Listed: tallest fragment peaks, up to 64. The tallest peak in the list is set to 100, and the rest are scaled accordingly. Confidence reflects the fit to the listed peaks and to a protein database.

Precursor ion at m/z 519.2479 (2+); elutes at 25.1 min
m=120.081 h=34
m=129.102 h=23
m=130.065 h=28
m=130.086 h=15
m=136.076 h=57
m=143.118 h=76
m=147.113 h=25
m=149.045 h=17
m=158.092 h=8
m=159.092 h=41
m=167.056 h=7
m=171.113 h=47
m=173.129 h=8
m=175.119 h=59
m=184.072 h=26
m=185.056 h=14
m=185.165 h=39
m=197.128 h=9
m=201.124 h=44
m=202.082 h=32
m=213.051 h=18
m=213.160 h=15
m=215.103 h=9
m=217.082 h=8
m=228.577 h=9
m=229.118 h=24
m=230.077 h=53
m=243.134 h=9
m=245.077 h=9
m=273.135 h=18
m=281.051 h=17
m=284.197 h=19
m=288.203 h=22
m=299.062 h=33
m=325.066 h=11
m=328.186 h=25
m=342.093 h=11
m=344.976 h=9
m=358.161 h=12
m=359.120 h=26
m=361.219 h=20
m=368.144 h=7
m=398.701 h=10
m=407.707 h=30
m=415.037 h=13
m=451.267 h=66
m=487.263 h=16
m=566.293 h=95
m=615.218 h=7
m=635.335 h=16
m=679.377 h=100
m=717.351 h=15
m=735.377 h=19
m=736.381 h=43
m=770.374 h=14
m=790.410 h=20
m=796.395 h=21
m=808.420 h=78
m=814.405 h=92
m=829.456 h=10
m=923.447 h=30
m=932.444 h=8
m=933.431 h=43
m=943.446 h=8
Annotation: 175.12 -> y1 +R | 288.20 -> y2 +L | 451.27 -> y3 +Y | 566.29 -> y4 +D | 679.38 -> y5 +L | 808.42 -> y6 +E | 923.45 -> y7 +D | 230.08 -> b2 +ND | 359.12 -> b3 +E | 158.09 -> y1-17 | 790.41 -> y6-18 | 213.05 -> b2-17 | 342.09 -> b3-17 | 202.08 -> a2 | 358.16 -> internal-DEL | 136.08 -> immonium Y
First choice: NDELDYLR
Conf.: 0.99
Also possible: none found
Mods: none
Error: -1.2 ppm
Explained intensity: 39%
Cleavages seen: 7 of 7
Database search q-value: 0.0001
Source protein: TBC1 domain family member 31 (TBC1D31, Q96DN5)
Species: Homo sapiens

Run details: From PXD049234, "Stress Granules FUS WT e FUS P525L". The specimen is from Homo sapiens. Sample details: material: stress granule immunoprecipitate; genotype: FUS wild type; treatment: anti-GFP pull-down (GFP-G3BP1); stress: sodium arsenite 0.5 mM. Digested with trypsin. Mass spectrometer Orbitrap Exploris 480, fragmentation HCD.